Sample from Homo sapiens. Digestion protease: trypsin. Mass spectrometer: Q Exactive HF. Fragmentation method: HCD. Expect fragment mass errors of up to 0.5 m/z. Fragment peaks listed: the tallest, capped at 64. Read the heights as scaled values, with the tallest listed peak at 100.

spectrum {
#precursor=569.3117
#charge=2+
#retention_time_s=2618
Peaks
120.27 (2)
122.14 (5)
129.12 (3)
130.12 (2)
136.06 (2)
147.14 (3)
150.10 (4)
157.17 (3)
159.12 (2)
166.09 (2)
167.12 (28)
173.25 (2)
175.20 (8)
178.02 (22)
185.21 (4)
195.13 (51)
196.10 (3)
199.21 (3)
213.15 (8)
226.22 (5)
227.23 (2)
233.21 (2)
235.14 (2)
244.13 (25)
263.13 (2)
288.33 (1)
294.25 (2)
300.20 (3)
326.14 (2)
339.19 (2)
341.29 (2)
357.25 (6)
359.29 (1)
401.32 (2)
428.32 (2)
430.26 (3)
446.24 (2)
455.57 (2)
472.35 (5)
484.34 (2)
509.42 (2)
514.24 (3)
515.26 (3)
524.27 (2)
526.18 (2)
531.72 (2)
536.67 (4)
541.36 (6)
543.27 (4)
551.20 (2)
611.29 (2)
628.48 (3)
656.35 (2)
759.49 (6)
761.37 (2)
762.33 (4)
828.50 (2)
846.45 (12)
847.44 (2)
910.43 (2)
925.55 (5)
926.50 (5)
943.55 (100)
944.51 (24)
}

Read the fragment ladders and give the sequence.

Taking the precursor at m/z 569.3117 with its charge of 2+, we get a neutral mass of 1136.609 Da.

Stepping through the y ions from the C-terminus, beginning from water plus a proton (19.018):
y1 175.20: +156.18 = R
y3 401.32: +226.12 = a gap that could be E + P, or L/I + L/I
y4 514.24: +112.92 = L/I
y5 628.48: +114.24 = N
y6 759.49: +131.01 = M
y7 846.45: +86.96 = S
y8 943.55: +97.10 = P
Last y ion to whole peptide (MH+): 194.07 = a gap that could be G + H, or P + P

Result: [194.07]PSMNL[226.12]R, incomplete where a mass is shown. Any L could be I.

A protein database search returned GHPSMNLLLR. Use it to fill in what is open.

Gap 194.07 -> GH (194.080)
Gap 226.12 -> LL (226.168)
Whole peptide: calculated 1136.612 Da, measured 1136.609.

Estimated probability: 99%
Marked peaks: 175.20 [y_1], 401.32 [y_3], 514.24 [y_4], 628.48 [y_5], 759.49 [y_6], 846.45 [y_7], 943.55 [y_8], 472.35 [y_8 2+], 195.13 [b_2], 157.17 [y_1-H2O], 925.55 [y_8-H2O], 926.50 [y_8-NH3], 178.02 [b_2-NH3], 167.12 [a_2], 847.44 [y_7 isotope], 944.51 [y_8 isotope]